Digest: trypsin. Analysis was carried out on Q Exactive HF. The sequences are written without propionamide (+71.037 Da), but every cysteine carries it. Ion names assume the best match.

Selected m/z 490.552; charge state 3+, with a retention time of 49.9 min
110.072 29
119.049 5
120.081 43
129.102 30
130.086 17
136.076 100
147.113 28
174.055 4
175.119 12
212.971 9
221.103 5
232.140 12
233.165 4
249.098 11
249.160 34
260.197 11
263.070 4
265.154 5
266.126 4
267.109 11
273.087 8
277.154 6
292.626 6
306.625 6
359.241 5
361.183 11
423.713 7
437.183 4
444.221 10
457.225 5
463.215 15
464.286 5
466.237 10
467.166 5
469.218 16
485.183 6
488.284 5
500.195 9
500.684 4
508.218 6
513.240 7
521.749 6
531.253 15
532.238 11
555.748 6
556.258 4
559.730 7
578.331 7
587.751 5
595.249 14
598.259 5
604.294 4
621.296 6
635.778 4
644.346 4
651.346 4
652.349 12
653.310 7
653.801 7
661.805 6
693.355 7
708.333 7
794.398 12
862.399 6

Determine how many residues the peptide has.
A total of 12 residues.

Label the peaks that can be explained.
* 147.113 = y1 +K
* 260.197 = y2 +L
* 464.286 = y4 +GF
* 578.331 = y5 +N
* 693.355 = y6 +D
* 794.398 = y7 +T
* 466.237 = y8++ +H
* 604.294 = y10++ +FE
* 661.805 = y11++ +D
* 263.070 = b2 +M[Oxidation]D
* 129.102 = y1-H2O
* 130.086 = y1-NH3
* 457.225 = y8-H2O++
* 521.749 = y9-H2O++
* 469.218 = p-CH4SO+++
* 110.072 = imm H
* 120.081 = imm F

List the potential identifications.
M[Oxidation]DFEHTDNGFLK [0.99]

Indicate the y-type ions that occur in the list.
y1, y2, y4, y5, y6, y7, y8, y10 and y11.

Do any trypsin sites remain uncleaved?
None.